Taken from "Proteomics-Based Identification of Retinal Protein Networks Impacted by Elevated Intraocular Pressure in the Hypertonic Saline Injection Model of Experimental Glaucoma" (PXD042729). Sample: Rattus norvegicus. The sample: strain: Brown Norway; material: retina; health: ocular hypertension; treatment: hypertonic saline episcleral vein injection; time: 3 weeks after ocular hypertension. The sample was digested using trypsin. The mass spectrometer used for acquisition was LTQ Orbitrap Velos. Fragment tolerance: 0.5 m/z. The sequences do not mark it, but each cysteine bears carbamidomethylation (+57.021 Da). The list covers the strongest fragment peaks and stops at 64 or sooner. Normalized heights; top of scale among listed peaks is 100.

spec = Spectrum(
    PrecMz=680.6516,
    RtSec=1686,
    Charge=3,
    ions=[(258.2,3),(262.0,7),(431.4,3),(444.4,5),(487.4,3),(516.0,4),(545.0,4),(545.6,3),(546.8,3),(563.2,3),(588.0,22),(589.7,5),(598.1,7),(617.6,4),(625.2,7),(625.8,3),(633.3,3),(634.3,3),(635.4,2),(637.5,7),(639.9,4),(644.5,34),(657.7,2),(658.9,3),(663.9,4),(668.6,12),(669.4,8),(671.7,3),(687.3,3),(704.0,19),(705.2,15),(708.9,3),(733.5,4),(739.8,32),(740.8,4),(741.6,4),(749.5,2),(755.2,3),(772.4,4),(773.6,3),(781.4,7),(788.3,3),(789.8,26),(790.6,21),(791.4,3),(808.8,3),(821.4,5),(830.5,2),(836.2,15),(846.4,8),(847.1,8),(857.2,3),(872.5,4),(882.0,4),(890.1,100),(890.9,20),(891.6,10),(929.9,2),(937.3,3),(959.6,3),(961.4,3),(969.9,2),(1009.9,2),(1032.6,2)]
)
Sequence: TCSLTAASCPHFCSVLTK
Chance of being right: 99%
Bond coverage: 7 of 17
Measured neutral mass: 2038.933 Da
Assigned peaks:
- b2, 262.0
- b5, 563.2
- y16-H2O+++ or y16-NH3+++, 588.0
- y11++, 668.6
- b7-H2O, 687.3
- y12++, 704.0
- y13++, 739.8
- y14++, 789.8
- y15++, 846.4
- y16++, 890.1
- y17++, 969.9